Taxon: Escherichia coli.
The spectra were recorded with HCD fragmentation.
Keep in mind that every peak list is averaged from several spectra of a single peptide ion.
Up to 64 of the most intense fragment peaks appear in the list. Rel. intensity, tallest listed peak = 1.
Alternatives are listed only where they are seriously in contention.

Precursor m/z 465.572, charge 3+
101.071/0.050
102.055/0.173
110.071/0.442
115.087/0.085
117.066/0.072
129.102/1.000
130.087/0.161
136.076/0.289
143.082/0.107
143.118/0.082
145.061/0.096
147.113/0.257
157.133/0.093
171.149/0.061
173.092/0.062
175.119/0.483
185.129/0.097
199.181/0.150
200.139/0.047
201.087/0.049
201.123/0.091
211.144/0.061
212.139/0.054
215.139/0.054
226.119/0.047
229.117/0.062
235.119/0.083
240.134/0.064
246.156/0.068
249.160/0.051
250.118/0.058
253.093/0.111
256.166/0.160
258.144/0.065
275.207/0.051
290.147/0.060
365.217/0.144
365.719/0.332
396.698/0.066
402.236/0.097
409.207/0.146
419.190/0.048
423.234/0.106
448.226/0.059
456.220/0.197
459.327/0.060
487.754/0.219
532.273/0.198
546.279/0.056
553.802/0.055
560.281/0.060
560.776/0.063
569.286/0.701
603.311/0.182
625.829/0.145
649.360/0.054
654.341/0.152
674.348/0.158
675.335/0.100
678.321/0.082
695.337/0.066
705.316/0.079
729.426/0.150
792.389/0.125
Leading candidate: SGLYEDGVRKDR
Reliability: 99%
PTMs: none
Elemental formula: C58H95N19O21
Calculated monoisotopic mass: 1393.6950 Da
Backbone bonds with an ion: 8 of 11
Organism: Escherichia coli
Stretches of unproven order: G7-K10
Annotated peaks: E immonium = 102.055; a2 = 117.066; Y immonium = 136.076; b2 = 145.061; y1 = 175.119; b3-H2O = 240.134; b3 = 258.144; y2 = 290.147; y6^2 = 365.719; y7^2 = 423.234; y8^2 = 487.754; y9-H2O^2 = 560.281; y9-NH3^2 = 560.776; y9^2 = 569.286; y10^2 = 625.829; y11^2 = 654.341